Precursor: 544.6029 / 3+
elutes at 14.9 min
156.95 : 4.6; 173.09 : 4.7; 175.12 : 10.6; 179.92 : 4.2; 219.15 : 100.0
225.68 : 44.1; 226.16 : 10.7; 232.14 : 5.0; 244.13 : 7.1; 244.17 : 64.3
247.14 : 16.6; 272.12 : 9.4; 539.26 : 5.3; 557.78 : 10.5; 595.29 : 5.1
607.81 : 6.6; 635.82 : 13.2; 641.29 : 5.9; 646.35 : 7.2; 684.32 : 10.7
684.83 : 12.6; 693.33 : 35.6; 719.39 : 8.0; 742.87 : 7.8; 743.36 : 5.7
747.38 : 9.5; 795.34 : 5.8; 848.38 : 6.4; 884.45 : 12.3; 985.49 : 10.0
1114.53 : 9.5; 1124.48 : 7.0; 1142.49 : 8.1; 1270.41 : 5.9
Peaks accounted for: 244.17 y2; 646.35 y6; 747.38 y7; 884.45 y8; 985.49 y9; 1114.53 y10; 557.78 y10^2; 635.82 y12^2; 693.33 y13^2; 742.87 y14^2; 247.14 b2; 226.16 y2-18; 684.32 y13-18^2; 219.15 a2; 173.09 internal TA; 272.12 internal VDG; 684.83 y13-18^2 13C
Putative IDs:
1. FVDGVETHTATTEPK (confidence 0.99)
Modifications: none
Calculated monoisotopic mass: 1630.7839 Da
Mass error: +1.8 ppm
Share of listed intensity explained: 70%
Bonds covered: 9 of 14
Observed mass: 1630.787 Da
Specificity: one end was not made by the enzyme
Order taken from the database: G4-V5, A10-E13, P14-K15

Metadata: Proteolytic enzyme: trypsin. Instrument: Orbitrap Exploris 240, HCD.